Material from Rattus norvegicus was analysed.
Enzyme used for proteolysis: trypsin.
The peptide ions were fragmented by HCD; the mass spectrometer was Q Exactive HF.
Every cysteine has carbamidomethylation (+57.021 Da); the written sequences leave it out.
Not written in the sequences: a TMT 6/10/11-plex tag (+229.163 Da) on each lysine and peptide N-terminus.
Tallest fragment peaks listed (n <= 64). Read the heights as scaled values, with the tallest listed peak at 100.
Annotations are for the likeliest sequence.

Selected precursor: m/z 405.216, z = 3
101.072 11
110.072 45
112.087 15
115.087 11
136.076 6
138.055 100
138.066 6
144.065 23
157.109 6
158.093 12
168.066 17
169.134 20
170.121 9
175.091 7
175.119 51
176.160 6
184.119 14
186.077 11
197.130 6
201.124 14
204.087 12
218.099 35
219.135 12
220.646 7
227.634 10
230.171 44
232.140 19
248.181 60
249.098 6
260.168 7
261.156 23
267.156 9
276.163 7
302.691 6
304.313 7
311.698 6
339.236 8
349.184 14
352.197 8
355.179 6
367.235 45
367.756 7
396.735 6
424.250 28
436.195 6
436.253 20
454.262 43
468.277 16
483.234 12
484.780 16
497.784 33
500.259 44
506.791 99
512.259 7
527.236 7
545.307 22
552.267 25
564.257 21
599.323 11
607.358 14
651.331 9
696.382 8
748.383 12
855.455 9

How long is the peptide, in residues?
Its length is 8 residues.

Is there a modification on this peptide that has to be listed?
Yes, report oxidation on M6.

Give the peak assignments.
{"175.119": "y1", "436.195": "y3", "564.257": "y4", "367.235": "b1", "184.119": "b1²⁺", "454.262": "b2", "227.634": "b2²⁺", "276.163": "b3²⁺", "157.109": "y1-H2O", "158.093": "y1-NH3", "500.259": "y4-CH4SO", "599.323": "y5-CH4SO", "696.382": "y6-CH4SO", "436.253": "b2-H2O", "267.156": "b3-H2O²⁺", "339.236": "a1", "101.072": "imm. Q", "110.072": "imm. H", "112.087": "imm. R-NH3", "230.171": "cleaved tag"}

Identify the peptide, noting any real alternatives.
  HSPVQM(+15.99)NR (high)